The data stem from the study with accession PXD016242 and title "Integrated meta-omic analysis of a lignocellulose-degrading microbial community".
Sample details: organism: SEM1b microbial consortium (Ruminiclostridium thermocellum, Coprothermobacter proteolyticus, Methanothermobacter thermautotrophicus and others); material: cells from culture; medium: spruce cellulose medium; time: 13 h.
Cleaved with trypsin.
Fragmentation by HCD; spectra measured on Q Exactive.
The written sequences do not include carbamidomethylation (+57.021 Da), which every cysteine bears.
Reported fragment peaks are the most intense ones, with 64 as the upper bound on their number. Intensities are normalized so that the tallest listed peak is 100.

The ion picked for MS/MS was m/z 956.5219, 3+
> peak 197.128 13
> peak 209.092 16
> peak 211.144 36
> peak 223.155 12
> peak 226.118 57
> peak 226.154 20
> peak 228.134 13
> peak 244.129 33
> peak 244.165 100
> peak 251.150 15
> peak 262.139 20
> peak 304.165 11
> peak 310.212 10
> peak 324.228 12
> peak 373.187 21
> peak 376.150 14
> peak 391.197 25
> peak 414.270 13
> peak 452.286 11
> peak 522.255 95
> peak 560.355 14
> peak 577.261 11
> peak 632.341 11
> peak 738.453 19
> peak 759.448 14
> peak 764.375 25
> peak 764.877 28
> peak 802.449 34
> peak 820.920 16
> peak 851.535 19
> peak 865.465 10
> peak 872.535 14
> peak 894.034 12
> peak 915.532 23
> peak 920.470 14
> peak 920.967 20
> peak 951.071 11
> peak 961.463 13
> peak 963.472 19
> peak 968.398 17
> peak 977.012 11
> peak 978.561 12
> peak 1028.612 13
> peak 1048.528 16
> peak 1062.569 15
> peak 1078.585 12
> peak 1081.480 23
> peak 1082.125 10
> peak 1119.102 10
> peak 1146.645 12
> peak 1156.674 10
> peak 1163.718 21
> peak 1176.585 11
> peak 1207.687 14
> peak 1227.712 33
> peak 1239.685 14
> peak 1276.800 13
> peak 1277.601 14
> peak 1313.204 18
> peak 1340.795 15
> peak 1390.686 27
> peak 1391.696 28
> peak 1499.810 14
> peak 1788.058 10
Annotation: y2 = 244.165, b2-H2O = 226.118, int IP = 211.144, y8 = 802.449, y12 = 1227.712, b2 = 244.129, b12 iso1 = 1391.696, b13++ iso1 = 764.877, b12 = 1390.686, b13++ = 764.375, b3 = 391.197, b9 = 1081.480, y9 = 915.532, b3-H2O = 373.187, y12-CH4SO = 1163.718, y2-H2O = 226.154, b16++ iso1 = 920.967, y8-CH4SO = 738.453, y9-CH4SO = 851.535, b8 = 968.398, b14++ = 820.920, y13 = 1340.795, int LH = 251.150, b16++ = 920.470, int PVLHL = 560.355, b11 = 1277.601, y13-CH4SO = 1276.800, y10 = 1028.612, y4 = 414.270, int PV = 197.128, y17++ = 894.034, int LH-CO = 223.155, b17++ = 977.012, y6 = 632.341, b5 = 577.261, y11 = 1156.674, int IPV = 310.212
Shortlist:
  DKFGEEFDIPVLHLAQLLGLAM[+15.9949]GLPK (prob. 0.99)
Molecular formula: C133H211N31O37S | Backbone bonds with an ion: 16 of 25 | From protein: H(2):CoB-CoM heterodisulfide,ferredoxin reductase subunit B (hdrB, O27907) | Residues: 247-272 | Neutral mass: 2866.544 Da | Order not fixed by the main ion series: D1-K2, G4-E5, E6-D8, P10-V11, G19-L20, A21-M22, G23-L24, P25-K26